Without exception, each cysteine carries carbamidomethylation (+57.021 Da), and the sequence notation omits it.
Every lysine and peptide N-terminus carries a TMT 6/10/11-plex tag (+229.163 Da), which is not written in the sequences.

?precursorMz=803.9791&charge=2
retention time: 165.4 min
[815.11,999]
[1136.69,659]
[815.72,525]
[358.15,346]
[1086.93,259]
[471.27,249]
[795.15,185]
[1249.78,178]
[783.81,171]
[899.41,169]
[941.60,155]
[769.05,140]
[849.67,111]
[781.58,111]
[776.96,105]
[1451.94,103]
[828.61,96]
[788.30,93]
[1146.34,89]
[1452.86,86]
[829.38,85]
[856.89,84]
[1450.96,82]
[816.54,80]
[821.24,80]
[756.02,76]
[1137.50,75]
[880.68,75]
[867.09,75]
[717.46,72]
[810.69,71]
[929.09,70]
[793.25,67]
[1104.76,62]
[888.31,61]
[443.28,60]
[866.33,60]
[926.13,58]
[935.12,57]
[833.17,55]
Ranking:
1) QLPFLLYQVTR, probability 99%
Mass error: -0.6 ppm
Bonds covered: 5 of 10
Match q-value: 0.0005
Source protein: Probable proline--tRNA ligase, mitochondrial (PARS2, Q7L3T8)
Residues: 176-186
Protein's organism: Homo sapiens
Measured neutral mass: 1605.944 Da
Assignments: 358.15 = b1, 443.28 = a2, 471.27 = b2, 795.15 = precursor-H2O(2+), 810.69 = b5-H2O, 828.61 = b5, 941.60 = b6, 1104.76 = b7, 1136.69 = y9, 1137.50 = y9 isotope, 1249.78 = y10

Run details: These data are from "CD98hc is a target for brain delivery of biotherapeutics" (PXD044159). The analysed material came from Homo sapiens. Protein digestion was performed with trypsin. MS/MS on Orbitrap Fusion, fragmentation by CID. MS2 resolution: low (0.5 m/z tolerance).